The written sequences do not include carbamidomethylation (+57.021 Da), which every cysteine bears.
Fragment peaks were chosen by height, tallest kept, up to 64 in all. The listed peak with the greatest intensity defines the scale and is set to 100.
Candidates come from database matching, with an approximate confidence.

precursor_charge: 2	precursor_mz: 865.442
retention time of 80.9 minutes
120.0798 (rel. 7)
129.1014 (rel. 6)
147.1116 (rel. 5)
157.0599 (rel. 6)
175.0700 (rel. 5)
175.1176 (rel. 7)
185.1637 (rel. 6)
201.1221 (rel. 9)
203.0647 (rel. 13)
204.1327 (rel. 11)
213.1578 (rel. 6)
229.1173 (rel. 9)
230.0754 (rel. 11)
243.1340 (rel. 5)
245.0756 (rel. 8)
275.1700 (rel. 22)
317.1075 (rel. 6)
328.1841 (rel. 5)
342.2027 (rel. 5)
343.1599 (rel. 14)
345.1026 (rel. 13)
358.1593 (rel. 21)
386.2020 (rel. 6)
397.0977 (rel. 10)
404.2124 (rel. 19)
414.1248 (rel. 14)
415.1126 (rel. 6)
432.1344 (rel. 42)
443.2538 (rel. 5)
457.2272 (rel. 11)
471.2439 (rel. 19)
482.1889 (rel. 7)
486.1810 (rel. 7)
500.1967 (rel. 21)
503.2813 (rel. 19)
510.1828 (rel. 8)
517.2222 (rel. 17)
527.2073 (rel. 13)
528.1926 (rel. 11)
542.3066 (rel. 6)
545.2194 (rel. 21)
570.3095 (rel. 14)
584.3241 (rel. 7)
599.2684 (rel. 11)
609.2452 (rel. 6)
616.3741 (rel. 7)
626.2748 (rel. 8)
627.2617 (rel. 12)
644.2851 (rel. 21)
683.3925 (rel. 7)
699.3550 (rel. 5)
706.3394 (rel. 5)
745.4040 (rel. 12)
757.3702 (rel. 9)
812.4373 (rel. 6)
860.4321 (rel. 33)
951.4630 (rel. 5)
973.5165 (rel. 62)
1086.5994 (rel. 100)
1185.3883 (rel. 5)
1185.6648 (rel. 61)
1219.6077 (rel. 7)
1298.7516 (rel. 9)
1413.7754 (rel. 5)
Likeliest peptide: SDNDLVIIDEIVEAGK
Estimated confidence: 0.99
Chemical formula: C74H124N18O29
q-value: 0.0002
Annotated peaks: 1086.5994 [y10] | 973.5165 [y9] | 1185.6648 [y11] | 432.1344 [b4] | 860.4321 [y8] | 275.1700 [y3] | 545.2194 [b5] | 644.2851 [b6] | 358.1593 [int(IDE)] | 503.2813 [y5] | 471.2439 [int(IIDE)] | 404.2124 [y4] | 517.2222 [a5] | 343.1599 [int(NDL)] | 414.1248 [b4-H2O] | 345.1026 [int(DND)] | 203.0647 [b2] | 527.2073 [b5-H2O] | 745.4040 [y7] | 627.2617 [b6-NH3] | 204.1327 [y2] | 457.2272 [int(DEIV)] | 528.1926 [b5-NH3] | 230.0754 [int(DN)] | 1298.7516 [y12] | 201.1221 [int(DL-CO)] | 229.1173 [int(DL)] | 757.3702 [b7] | 245.0756 [int(DE)] | 626.2748 [b6-H2O] | 317.1075 [b3] | 129.1014 [y1-H2O] | 213.1578 [int(LV)] | 185.1637 [int(LV-CO)] | 386.2020 [y4-H2O] | 328.1841 [int(DLV)] | 243.1340 [int(EI)] | 1413.7754 [y13] | 342.2027 [int(IID)] | 147.1116 [y1] | 175.0700 [a2]

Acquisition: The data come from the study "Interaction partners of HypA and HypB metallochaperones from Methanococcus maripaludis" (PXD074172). This one is from Methanococcus maripaludis. The study identifies proteins that interact with the nickel metallochaperones HypA and HypB in the methanogen Methanococcus maripaludis. Strep-tagged HypA or HypB was overexpressed in M. maripaludis and affinity purified, and co-purifying proteins were identified by LC-MS/MS. Experimental condition: material: Strep-Tactin affinity-purified protein complexes. Digestion was done with trypsin. What were the spectra measured on? Orbitrap Fusion Lumos.